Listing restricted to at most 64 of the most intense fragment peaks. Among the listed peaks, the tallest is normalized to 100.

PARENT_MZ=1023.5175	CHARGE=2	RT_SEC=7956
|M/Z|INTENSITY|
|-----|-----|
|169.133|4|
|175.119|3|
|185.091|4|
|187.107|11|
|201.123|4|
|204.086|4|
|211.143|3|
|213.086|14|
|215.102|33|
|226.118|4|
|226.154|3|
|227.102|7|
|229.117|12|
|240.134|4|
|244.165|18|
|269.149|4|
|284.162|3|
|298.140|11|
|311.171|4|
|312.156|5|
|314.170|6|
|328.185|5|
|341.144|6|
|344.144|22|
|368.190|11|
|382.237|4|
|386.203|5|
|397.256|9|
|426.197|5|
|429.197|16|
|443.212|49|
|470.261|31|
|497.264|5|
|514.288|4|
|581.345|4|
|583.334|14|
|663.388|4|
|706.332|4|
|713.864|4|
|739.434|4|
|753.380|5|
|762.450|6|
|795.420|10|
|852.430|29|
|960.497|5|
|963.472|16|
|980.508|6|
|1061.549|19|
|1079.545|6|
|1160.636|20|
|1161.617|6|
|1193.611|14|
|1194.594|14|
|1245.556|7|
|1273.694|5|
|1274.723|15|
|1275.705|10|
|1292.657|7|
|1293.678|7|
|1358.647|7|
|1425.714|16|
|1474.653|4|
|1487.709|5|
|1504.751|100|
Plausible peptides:
#1 VDIDVPDVNVQGPDWHLK (firm, 99%)
Modified residues: none | Elemental formula: C92H140N24O29 | Calculated mass: 2045.0218 Da | Error: -0.7 ppm | Bonds covered: 12 of 17 | Measured neutral mass: 2045.020 Da
Peaks accounted for:
185.091,internal PD-CO
187.107,a2
201.123,internal DI-CO
213.086,internal PD
215.102,b2
229.117,internal DI
312.156,internal DVP
328.185,b3
344.144,internal DID
397.256,y3
426.197,internal PDVN
443.212,b4
583.334,y4
795.420,y6
852.430,y7
963.472,y8-NH3
980.508,y8
1061.549,y9-H2O
1079.545,y9
1193.611,y10
1194.594,b11
1292.657,y11
1487.709,y13-NH3
1504.751,y13

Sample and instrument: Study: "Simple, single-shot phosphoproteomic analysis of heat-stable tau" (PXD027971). Species listed for the study: Macaca mulatta and Rattus norvegicus. The sample was digested using trypsin. The experiment used Q Exactive as its mass spectrometer.